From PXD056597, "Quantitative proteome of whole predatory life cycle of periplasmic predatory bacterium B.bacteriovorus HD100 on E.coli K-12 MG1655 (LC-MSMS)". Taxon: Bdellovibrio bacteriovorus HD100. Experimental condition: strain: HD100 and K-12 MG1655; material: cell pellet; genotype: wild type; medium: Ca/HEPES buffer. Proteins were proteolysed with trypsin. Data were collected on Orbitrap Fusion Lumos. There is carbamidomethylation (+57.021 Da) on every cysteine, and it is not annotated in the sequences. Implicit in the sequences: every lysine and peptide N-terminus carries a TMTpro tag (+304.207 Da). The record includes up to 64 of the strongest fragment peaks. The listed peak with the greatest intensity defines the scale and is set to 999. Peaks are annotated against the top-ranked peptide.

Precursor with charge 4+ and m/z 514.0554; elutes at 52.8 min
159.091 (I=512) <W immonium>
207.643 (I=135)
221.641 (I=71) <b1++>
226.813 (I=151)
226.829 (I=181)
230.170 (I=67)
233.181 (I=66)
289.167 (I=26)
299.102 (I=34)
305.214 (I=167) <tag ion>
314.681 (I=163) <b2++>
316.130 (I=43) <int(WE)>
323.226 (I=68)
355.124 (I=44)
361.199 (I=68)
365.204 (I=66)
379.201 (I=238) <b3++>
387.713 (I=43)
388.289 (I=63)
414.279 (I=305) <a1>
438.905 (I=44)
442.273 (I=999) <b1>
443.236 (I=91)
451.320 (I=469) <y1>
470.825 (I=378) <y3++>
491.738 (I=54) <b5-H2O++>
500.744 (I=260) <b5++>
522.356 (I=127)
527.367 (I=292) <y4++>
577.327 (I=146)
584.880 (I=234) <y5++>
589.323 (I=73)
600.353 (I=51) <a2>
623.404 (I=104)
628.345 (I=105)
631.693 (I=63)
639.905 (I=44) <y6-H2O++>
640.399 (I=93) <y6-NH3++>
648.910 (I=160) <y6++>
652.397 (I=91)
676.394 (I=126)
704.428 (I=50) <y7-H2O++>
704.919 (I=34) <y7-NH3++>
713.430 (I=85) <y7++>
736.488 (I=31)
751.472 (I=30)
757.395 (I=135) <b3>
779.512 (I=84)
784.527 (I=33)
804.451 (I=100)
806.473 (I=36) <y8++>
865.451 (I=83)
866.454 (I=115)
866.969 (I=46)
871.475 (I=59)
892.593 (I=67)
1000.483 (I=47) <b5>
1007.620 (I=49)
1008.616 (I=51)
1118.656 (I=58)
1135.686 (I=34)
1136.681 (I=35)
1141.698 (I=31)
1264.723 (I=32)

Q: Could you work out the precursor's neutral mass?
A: Applying (m/z − 1.00728) × 4 yields 2052.192 Da.

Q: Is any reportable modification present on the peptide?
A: No modifications to list.

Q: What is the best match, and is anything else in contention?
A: HWEQDLGKK 0.99

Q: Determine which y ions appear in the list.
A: y1, y3, y4, y5, y6, y7 and y8.

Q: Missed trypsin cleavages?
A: 1 found, after K8.

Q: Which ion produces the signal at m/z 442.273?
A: At m/z 442.273: b1, corresponding to the first residue (H), charge 1+.

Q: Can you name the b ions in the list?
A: b1, b2, b3 and b5.